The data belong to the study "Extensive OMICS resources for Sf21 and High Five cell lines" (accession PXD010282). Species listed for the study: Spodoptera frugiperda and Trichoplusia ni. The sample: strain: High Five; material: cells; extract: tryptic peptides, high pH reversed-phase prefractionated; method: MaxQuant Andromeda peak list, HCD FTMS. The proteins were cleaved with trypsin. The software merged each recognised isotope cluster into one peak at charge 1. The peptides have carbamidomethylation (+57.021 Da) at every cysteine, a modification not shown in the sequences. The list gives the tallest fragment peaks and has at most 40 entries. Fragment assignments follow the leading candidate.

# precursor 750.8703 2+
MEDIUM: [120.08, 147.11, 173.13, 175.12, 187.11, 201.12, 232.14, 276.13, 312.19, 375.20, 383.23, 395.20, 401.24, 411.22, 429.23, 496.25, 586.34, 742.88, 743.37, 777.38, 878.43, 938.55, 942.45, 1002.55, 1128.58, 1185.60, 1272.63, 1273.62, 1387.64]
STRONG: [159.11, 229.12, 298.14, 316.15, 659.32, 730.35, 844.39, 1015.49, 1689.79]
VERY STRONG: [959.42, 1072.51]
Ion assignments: 175.12 = y_1 +R | 232.14 = y_2 +G | 395.20 = y_3 +Y | 496.25 = y_4 +T | 659.32 = y_5 +Y | 730.35 = y_6 +A | 844.39 = y_7 +N | 959.42 = y_8 +D | 1072.51 = y_9 +I | 1185.60 = y_10 +L | 1272.63 = y_11 +S | 1387.64 = y_12 +D | 229.12 = b_2 +LD | 316.15 = b_3 +S | 429.23 = b_4 +L | 298.14 = b_3-H2O | 411.22 = b_4-H2O | 201.12 = a_2 | 401.24 = a_4
Candidate: LDSLIDNAYTYGR (0.99)
Chemical formula: C66H101N17O23
Share of listed intensity explained: 68%
Bond coverage: 12 of 12
Observed mass: 1499.726 Da
Residues the ladder does not order: none